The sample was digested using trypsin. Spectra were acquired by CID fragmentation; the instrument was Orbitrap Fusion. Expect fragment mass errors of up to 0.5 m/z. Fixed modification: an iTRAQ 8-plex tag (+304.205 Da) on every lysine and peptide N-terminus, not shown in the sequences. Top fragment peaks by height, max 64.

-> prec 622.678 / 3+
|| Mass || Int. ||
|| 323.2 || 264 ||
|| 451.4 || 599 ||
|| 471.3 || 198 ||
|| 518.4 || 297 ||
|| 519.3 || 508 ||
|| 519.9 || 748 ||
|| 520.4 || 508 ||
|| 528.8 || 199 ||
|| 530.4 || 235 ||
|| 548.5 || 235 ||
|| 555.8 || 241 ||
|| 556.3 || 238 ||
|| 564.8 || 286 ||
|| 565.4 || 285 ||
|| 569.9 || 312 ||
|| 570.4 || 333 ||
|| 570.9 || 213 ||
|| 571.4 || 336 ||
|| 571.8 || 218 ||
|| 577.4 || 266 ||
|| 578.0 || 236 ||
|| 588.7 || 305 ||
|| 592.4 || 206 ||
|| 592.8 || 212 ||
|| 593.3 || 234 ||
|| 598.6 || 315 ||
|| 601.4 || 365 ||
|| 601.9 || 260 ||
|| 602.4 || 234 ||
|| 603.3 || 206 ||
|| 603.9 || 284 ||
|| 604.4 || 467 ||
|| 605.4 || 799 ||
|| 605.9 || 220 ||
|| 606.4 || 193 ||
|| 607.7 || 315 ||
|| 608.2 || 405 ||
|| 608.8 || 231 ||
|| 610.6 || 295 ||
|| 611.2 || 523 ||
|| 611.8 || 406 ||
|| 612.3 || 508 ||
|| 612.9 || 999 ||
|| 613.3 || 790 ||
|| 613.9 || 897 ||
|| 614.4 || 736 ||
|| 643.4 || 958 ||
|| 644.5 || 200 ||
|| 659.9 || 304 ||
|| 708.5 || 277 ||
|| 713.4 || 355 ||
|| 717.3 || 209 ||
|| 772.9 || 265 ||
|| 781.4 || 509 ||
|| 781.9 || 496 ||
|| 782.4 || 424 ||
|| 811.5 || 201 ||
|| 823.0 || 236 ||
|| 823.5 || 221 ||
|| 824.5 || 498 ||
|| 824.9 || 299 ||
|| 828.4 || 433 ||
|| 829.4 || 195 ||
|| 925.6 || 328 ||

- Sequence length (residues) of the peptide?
  It has 12 residues.

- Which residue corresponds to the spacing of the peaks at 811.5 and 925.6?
  gap=114.1; residue=asparagine (N); residue mass=114.0

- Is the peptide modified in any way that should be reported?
  Yes. Modification(s): oxidation on M11.

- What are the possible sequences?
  {"PGALPANLDDM[Oxidation]K": 0.99}

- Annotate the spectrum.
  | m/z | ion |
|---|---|
| 643.4 | b4 |
| 519.9 | b8++ |
| 451.4 | y1 |
| 828.4 | y4 |
| 713.4 | y3 |
| 925.6 | b7 |
| 708.5 | b11++ |
| 577.4 | b9++ |
| 530.4 | b3 |
| 811.5 | b6 |
| 644.5 | b4 13C |
| 471.3 | y5++ |
| 829.4 | y4 13C |

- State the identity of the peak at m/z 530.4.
  The signal at m/z 530.4 is annotated b3: the first 3 residues (PGA), charge 1+.

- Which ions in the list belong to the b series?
  b3, b4, b6, b7, b8, b9 and b11.

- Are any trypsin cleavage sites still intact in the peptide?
  None present.

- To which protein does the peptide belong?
  Myocardin-related transcription factor A (Mrtfa, Q8K4J6), residues 378 to 389.